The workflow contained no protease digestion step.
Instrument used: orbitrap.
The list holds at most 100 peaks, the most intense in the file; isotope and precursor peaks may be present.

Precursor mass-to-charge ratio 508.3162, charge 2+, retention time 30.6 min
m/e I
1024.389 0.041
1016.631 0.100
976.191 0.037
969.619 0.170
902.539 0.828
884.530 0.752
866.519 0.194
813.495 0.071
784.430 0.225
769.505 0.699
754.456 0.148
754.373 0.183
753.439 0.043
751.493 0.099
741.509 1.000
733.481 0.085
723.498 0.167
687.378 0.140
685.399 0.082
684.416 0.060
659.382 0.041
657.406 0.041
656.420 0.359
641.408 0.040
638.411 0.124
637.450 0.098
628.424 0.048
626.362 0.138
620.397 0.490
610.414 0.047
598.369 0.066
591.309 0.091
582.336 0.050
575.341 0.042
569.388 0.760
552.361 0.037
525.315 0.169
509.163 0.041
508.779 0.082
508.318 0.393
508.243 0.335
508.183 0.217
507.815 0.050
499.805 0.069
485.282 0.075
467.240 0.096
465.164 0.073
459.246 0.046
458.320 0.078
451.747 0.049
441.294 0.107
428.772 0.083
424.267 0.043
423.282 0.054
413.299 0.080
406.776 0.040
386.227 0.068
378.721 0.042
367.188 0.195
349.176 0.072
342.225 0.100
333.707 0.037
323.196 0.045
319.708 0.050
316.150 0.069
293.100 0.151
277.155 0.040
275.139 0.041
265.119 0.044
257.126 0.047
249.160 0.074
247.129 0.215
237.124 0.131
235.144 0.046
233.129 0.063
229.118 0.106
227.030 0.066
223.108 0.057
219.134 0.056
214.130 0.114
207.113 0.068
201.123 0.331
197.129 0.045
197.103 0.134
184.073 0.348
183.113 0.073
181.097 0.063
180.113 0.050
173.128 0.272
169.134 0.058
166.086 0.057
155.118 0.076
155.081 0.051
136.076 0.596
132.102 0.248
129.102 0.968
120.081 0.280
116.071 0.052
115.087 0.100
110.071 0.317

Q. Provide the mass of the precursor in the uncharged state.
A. Taking the proton mass 1.00728 off the m/z and then multiplying by 2 gives 1014.618 Da.

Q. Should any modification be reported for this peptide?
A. No, nothing to report.

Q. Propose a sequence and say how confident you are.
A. GRKVKSLDL (firm, 99%)

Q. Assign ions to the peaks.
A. 132.10 -> y1; 197.10 -> b2-NH3; 214.13 -> b2; 229.12 -> y2-H2O; 247.13 -> y2; 316.15 -> internal SLD; 319.71 -> b6-H2O++; 342.23 -> b3; 413.30 -> a4; 423.28 -> b4-H2O; 424.27 -> b4-NH3; 441.29 -> b4; 499.81 -> precursor-NH3++; 508.32 -> precursor++; 552.36 -> b5-NH3; 569.39 -> b5; 575.34 -> y5; 628.42 -> a6; 638.41 -> b6-H2O; 656.42 -> b6; 741.51 -> a7; 751.49 -> b7-H2O; 769.51 -> b7; 866.52 -> b8-H2O; 884.53 -> b8

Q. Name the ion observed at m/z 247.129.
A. m/z 247.129 is labelled y2, which refers to the last 2 residues (DL), charge 1+.

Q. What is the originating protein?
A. Protein TESPA1 (TESPA1, A2RU30), residues 449 to 457.

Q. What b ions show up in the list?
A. b2, b3, b4, b5, b6, b7 and b8.

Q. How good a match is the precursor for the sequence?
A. m/z (calc) = 508.3166; error = -0.7 ppm.